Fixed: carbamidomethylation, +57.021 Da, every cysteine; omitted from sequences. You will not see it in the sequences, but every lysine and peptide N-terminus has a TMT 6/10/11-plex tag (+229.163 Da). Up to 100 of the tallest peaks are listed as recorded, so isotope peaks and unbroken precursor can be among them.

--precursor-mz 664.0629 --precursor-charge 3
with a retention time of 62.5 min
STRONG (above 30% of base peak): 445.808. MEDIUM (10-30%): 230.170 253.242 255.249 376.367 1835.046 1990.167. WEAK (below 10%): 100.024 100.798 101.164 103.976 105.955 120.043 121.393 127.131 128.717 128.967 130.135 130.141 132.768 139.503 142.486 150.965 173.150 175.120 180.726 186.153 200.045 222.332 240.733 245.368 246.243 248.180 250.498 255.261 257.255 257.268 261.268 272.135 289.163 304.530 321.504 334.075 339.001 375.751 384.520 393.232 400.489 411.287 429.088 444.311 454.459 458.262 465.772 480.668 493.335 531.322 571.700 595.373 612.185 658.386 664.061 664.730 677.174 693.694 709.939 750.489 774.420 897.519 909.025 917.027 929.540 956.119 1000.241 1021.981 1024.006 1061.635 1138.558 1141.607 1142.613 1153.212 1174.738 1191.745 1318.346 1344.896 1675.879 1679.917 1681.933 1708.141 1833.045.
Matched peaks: y1 = 175.120, y2 = 289.163, y6 = 929.540, y8 = 1141.607, b1 = 393.232, b2 = 750.489, b2^2 = 375.751, b5 = 1061.635, b5^2 = 531.322, y2-NH3 = 272.135, precursor-NH3^3 = 658.386, precursor^3 = 664.061, precursor = 1990.167, intact tag = 230.170, reporter = 127.131, reporter = 130.135, reporter = 130.141, y8 13C = 1142.613
ID: YKVPDGKPENR - 90%
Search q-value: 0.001 | Protein: inorganic diphosphatase (A0A3Q2E7E2) | Protein positions: 227-237 | Taxon: Cyprinodon variegatus | Stretches of unproven order: P4-D5, G6-E9

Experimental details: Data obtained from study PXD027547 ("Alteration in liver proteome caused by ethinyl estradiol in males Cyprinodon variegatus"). The biological source of the sample is Cyprinodon variegatus. Cleavage enzyme: trypsin. Instrument used: LTQ Orbitrap Elite.